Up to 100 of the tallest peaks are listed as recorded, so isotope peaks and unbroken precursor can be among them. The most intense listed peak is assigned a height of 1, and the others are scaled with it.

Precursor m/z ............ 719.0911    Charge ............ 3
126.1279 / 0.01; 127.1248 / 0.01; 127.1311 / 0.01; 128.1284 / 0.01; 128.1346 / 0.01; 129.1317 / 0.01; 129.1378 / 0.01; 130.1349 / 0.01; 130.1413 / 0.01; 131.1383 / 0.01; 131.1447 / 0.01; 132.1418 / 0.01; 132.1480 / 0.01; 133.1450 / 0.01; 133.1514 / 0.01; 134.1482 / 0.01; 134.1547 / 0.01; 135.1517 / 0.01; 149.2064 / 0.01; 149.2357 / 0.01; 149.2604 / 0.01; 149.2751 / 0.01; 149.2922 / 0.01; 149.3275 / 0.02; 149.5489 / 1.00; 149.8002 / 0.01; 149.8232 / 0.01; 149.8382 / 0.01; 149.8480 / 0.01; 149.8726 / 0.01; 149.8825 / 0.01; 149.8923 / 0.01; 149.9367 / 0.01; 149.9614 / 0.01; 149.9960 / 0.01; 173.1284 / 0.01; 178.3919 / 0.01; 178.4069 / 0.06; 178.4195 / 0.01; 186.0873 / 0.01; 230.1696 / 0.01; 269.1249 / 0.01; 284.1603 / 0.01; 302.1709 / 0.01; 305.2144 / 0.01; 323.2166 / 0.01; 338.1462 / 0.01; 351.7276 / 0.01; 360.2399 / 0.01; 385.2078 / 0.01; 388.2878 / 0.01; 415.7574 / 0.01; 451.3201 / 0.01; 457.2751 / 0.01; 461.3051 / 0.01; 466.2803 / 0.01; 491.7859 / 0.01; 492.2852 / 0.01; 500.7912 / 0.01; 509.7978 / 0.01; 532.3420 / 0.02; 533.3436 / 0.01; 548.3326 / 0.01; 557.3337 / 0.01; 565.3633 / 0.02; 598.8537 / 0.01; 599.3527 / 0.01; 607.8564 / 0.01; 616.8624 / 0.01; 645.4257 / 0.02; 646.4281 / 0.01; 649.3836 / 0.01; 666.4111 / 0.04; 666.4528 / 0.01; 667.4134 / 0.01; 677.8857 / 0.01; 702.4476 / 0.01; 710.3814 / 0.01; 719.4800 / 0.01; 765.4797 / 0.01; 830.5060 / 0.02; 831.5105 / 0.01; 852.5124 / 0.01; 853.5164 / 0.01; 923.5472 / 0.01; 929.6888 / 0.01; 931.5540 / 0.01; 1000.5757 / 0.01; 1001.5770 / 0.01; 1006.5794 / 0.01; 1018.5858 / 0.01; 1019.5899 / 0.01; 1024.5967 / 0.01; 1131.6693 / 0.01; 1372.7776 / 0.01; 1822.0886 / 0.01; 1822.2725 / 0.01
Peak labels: 451.3201 y1 +K(tmtpro), 565.3633 y2 +N, 666.4111 y3 +T, 765.4797 y4 +V, 852.5124 y5 +S, 923.5472 y6 +A, 1024.5967 y7 +T, 461.3051 b2 +(tmtpro)-GV, 532.3420 b3 +A, 645.4257 b4 +I, 702.4476 b5 +G, 830.5060 b6 +Q, 931.5540 b7 +T, 1018.5858 b8 +S, 1131.6693 b9 +L, 548.3326 y2-NH3, 649.3836 y3-NH3, 1006.5794 y7-H2O, 1000.5757 b8-H2O, 1372.7776 b12-H2O, 305.2144 tag ion, 126.1279 tag reporter, 127.1248 tag reporter, 127.1311 tag reporter, 128.1284 tag reporter, 128.1346 tag reporter, 129.1317 tag reporter, 129.1378 tag reporter, 130.1349 tag reporter, 130.1413 tag reporter, 131.1383 tag reporter, 131.1447 tag reporter, 132.1418 tag reporter, 132.1480 tag reporter, 133.1450 tag reporter, 133.1514 tag reporter, 134.1482 tag reporter, 134.1547 tag reporter, 135.1517 tag reporter, 533.3436 b3 13C, 646.4281 b4 13C, 667.4134 y3 13C, 831.5105 b6 13C, 853.5164 y5 13C, 1001.5770 b8-H2O 13C, 1019.5899 b8 13C
Best hit: (tmtpro)-GVAIGQTSLTASVTNK(tmtpro)
Probability: 0.90
Alternatives: none close
Elemental formula: C81[13C]14H165N21[15N]4O30 | Error: +0.4 ppm | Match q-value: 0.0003 | Protein: Nuclear pore membrane glycoprotein 210 (NUP210, Q8TEM1) | Residues: 1048-1063 | Organism: Homo sapiens

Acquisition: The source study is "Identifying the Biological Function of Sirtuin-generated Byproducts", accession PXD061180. The analysed material came from Homo sapiens. The sample: strain: HCT116; material: cell lysate; extract: soluble fraction after 48-58 °C heat gradient; multiplexed treatments: water control, O-acetyl-ADP-ribose, ADP-ribose, nicotinamide, NAD, AMP (1 mM each). Protein digestion was performed with trypsin. Recorded with HCD fragmentation (instrument: Orbitrap Fusion Lumos).